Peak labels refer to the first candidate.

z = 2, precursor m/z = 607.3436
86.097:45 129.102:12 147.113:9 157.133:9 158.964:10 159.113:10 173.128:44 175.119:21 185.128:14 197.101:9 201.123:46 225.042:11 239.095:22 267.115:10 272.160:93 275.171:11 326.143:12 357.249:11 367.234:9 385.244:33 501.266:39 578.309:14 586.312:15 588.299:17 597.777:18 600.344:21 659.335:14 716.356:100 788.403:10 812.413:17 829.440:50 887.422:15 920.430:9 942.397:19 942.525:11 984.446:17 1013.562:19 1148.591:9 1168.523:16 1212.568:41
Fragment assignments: imm L/I = 86.097 | y(1)-H2O = 129.102 | y(1) = 147.113 | internal-IA-CO = 157.133 | a(2) = 173.128 | internal-IA = 185.128 | b(2) = 201.123 | b(3) = 272.160 | y(3) = 275.171 | a(4) = 357.249 | b(4)-H2O = 367.234 | b(4) = 385.244 | y(5) = 501.266 | y(6) = 588.299 | y(7) = 659.335 | y(8) = 716.356 | y(9)-NH3 = 812.413 | y(9) = 829.440 | y(10) = 942.525 | y(11) = 1013.562
Proposed sequence: SIALIGASPEAGK
Conf.: secure, 99%
Other candidates: -
PTMs: none
Bonds covered: 9 of 12
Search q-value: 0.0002
Protein: CoA-binding protein (NVIE_003120, A0A060HMT2)
Position in protein: 258-270
Protein's organism: Nitrososphaera viennensis
Measured neutral mass: 1212.673 Da
Order not fixed by the main ion series: S1-I2, P9-E10, A11-G12

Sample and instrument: The analysed material came from Nitrososphaera viennensis EN76. The sample: strain: EN76; material: membrane fraction; medium: freshwater medium with ammonium chloride and pyruvate; setting: continuous bioreactor culture; extract: n-dodecyl-beta-D-maltoside solubilised membrane proteins, gel bands. The enzyme used for digestion was trypsin. The experiment used Q Exactive HF as its mass spectrometer. These are deconvoluted peaks, so an ion of higher charge, the precursor included, can appear at its 1+ m/z.